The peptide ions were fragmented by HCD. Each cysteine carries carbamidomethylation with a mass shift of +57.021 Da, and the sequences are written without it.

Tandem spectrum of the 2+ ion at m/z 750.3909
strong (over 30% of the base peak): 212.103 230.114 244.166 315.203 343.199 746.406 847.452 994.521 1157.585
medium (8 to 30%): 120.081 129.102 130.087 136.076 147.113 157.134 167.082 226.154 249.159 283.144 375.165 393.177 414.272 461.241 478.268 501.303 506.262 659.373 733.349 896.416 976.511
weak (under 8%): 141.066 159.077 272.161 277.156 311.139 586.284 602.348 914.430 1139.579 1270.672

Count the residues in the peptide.
Number of residues: 15.

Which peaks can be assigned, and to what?
147.113,y1 +K
244.166,y2 +P
414.272,y4 +GL
501.303,y5 +S
602.348,y6 +T
659.373,y7 +G
746.406,y8 +S
847.452,y9 +T
994.521,y10 +F
1157.585,y11 +Y
1270.672,y12 +I
159.077,b2 +AS
230.114,b3 +A
343.199,b4 +I
506.262,b5 +Y
129.102,y1-H2O
130.087,y1-NH3
226.154,y2-H2O
976.511,y10-H2O
1139.579,y11-H2O
141.066,b2-H2O
212.103,b3-H2O
315.203,a4
478.268,a5
249.159,int(IY-CO)
272.161,int(SAI)
277.156,int(IY)
283.144,int(YF-CO)
311.139,int(YF)
393.177,int(FTSG)
120.081,F immonium
136.076,Y immonium

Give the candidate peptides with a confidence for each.
ASAIYFTSGTSGLPK
ID confidence: 99%
Alternatives: none found

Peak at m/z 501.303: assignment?
m/z 501.303 is assigned as y5, that is, the last 5 residues (SGLPK), charge 1+.